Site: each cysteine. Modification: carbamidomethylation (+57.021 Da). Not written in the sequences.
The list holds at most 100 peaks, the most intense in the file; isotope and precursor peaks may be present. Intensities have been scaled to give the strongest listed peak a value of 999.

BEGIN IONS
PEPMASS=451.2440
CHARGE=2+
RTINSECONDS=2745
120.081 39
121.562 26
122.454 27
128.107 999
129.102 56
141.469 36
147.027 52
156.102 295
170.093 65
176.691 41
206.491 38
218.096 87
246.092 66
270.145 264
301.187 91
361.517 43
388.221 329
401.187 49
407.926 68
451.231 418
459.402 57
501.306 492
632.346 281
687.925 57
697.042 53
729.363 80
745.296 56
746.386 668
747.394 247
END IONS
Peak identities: 301.19 -> y3, 388.22 -> y4, 501.31 -> y5, 632.35 -> y6, 746.39 -> y7, 156.10 -> b1, 270.15 -> b2, 401.19 -> b3, 129.10 -> y1-18, 729.36 -> y7-17, 128.11 -> a1, 218.10 -> int NM-28, 246.09 -> int NM, 747.39 -> y7 isotope
Sequences that fit: {"(ac)-INMISGPK": "99%"}
Precursor mass error: -0.5 ppm; Organism: Homo sapiens; Residues whose order the peaks leave open: G6-K8

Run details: Source species: Homo sapiens. Protein cleavage by trypsin. Fragmentation was carried out by HCD.